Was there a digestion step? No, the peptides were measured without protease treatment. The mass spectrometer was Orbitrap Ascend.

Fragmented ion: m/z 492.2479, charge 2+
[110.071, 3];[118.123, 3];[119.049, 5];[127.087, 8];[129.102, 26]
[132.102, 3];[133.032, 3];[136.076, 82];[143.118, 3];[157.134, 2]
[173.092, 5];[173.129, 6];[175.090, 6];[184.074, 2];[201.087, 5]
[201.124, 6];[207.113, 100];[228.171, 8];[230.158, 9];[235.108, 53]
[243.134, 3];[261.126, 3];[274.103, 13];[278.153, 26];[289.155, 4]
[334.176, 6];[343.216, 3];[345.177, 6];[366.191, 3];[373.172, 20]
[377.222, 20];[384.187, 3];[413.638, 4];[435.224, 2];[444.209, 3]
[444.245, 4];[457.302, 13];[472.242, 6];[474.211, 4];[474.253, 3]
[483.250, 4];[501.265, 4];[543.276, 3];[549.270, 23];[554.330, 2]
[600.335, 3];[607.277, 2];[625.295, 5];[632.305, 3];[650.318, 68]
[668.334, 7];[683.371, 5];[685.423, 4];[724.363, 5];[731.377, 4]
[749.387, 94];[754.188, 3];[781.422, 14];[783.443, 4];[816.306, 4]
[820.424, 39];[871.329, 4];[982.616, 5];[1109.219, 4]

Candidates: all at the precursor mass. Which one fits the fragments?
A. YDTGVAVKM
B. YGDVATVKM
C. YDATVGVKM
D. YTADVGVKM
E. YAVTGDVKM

E
The b and y ions that match come to 4 for A, 4 for B, 4 for C, 4 for D and 10 for E.

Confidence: confident, 99%
Fragment annotation:
136.076,Y immonium
173.129,int VT-CO
201.124,int VT
207.113,a2
228.171,int VK
235.108,b2
261.126,y2-NH3
274.103,int TGD
278.153,y2
334.176,b3
366.191,y7-H2O²⁺
373.172,int VTGD
377.222,y3
435.224,b4
549.270,y5
607.277,b6
632.305,y6-H2O
650.318,y6
731.377,y7-H2O
749.387,y7
820.424,y8